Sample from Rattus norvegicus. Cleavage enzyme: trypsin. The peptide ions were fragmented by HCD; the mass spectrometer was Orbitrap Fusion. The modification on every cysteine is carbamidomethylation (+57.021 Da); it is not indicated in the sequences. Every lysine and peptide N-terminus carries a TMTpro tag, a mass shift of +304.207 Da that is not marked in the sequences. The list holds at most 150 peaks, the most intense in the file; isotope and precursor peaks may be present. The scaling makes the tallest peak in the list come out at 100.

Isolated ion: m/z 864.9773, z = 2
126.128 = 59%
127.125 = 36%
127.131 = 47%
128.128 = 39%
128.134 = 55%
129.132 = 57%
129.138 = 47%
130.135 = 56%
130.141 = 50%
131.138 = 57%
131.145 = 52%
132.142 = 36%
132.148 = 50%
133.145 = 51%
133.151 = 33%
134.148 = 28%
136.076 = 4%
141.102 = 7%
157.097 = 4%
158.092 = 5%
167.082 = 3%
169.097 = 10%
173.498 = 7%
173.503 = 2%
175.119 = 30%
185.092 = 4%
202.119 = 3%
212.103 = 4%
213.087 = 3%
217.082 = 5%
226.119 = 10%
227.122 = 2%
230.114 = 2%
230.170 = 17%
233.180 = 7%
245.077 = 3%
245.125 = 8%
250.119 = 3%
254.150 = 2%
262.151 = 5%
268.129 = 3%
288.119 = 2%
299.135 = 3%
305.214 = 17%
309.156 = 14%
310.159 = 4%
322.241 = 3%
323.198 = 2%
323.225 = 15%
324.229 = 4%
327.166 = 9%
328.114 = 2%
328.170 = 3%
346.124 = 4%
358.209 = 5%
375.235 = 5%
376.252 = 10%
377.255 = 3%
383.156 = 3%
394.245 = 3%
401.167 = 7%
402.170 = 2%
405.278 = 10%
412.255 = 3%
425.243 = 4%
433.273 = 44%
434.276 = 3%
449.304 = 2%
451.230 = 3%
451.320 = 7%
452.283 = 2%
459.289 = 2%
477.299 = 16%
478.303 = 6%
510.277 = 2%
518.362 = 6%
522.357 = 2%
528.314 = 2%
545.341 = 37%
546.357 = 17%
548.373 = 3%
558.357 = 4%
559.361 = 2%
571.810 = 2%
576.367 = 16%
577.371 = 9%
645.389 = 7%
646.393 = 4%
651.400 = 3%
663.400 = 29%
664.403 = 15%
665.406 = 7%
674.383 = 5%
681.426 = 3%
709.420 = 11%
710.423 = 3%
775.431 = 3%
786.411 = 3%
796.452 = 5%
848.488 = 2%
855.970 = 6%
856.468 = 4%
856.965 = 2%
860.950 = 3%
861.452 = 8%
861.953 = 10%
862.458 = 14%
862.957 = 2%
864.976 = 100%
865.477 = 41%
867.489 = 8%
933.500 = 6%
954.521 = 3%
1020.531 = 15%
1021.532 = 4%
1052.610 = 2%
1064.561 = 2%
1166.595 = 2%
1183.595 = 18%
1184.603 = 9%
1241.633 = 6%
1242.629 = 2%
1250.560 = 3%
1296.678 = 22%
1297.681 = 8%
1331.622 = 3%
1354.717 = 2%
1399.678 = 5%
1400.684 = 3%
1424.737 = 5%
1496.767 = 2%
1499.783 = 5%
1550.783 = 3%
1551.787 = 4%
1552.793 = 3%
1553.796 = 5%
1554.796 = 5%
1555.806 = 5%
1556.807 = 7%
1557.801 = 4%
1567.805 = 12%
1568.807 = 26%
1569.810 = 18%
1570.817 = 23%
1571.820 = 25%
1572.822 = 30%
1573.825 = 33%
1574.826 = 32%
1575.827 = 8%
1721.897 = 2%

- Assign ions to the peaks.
  * 126.128 = reporter ion
* 127.125 = reporter ion
* 127.131 = reporter ion
* 128.128 = reporter ion
* 128.134 = reporter ion
* 129.132 = reporter ion
* 129.138 = reporter ion
* 130.135 = reporter ion
* 130.141 = reporter ion
* 131.138 = reporter ion
* 131.145 = reporter ion
* 132.142 = reporter ion
* 132.148 = reporter ion
* 133.145 = reporter ion
* 133.151 = reporter ion
* 134.148 = reporter ion
* 136.076 = imm Y
* 158.092 = y(1)-NH3
* 175.119 = y(1)
* 245.125 = y(2)-NH3
* 262.151 = y(2)
* 288.119 = int. TEG
* 305.214 = whole tag
* 358.209 = y(3)-NH3
* 375.235 = y(3)
* 405.278 = a(1)
* 433.273 = b(1)
* 434.276 = b(1) isotope
* 518.362 = a(2)
* 528.314 = y(5)-NH3
* 545.341 = y(5)
* 546.357 = b(2)
* 674.383 = y(6)
* 681.426 = a(3)
* 709.420 = b(3)
* 710.423 = b(3) isotope
* 775.431 = y(7)
* 796.452 = b(4)
* 855.970 = precursor-H2O^2
* 856.468 = precursor-H2O^2 isotope
* 856.965 = precursor-H2O^2 2nd isotope
* 862.458 = y(8)
* 864.976 = precursor^2
* 865.477 = precursor^2 isotope
* 867.489 = b(5)
* 933.500 = y(9)
* 954.521 = b(6)
* 1020.531 = y(10)
* 1021.532 = y(10) isotope
* 1166.595 = b(8)-H2O
* 1183.595 = y(11)
* 1184.603 = y(11) isotope
* 1241.633 = b(9)
* 1242.629 = b(9) isotope
* 1296.678 = y(12)
* 1297.681 = y(12) isotope
* 1354.717 = b(10)

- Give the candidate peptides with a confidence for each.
  QLYSASTEGLLSR
How sure: firm
Other contenders: none

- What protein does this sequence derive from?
  Inactive dipeptidyl peptidase 10 (Dpp10, Q6Q629), residues 451 to 463.

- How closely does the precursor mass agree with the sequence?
  The m/z calculates to 864.9762, so the error is +1.3 ppm.